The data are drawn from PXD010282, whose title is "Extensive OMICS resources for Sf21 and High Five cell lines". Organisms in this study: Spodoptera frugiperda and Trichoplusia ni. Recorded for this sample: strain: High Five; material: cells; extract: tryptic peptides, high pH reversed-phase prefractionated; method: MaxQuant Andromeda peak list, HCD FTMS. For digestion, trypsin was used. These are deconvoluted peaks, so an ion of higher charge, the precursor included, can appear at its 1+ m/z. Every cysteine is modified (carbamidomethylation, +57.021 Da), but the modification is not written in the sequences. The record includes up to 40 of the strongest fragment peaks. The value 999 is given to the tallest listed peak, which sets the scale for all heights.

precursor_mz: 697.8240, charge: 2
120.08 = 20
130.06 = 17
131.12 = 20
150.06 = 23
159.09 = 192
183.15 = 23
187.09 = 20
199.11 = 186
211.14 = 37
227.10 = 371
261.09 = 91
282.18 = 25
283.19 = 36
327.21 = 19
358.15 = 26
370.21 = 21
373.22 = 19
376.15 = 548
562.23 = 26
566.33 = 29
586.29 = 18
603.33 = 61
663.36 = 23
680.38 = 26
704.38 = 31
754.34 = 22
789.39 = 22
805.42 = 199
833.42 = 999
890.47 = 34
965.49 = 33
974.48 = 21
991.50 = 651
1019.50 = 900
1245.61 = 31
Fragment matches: 150.06 -> y1, 376.15 -> y3, 562.23 -> y4, 327.21 -> b3, 603.33 -> b5, 704.38 -> b6, 833.42 -> b7, 1019.50 -> b8, 1245.61 -> b10, 261.09 -> y2-H2O, 358.15 -> y3-H2O, 586.29 -> b5-NH3, 805.42 -> a7, 991.50 -> a8, 199.11 -> int PE-CO, 227.10 -> int PE, 120.08 -> Imm-F, 159.09 -> Imm-W
Assignment: RVAFETEWPEM
P(correct): 99%
Lower-ranked matches: n/a
Theoretical neutral mass: 1393.6336 Da | Precursor mass error: -0.1 ppm | Intensity explained: 91% | Bonds covered: 6 of 10 | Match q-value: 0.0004 | Protein match: glutathione transferase (LOC113497263, A0A7E5VWQ0) | Organism: Trichoplusia ni | Measured neutral mass: 1393.633 Da | Residues the ladder does not order: R1-A3, F4-E5, P9-E10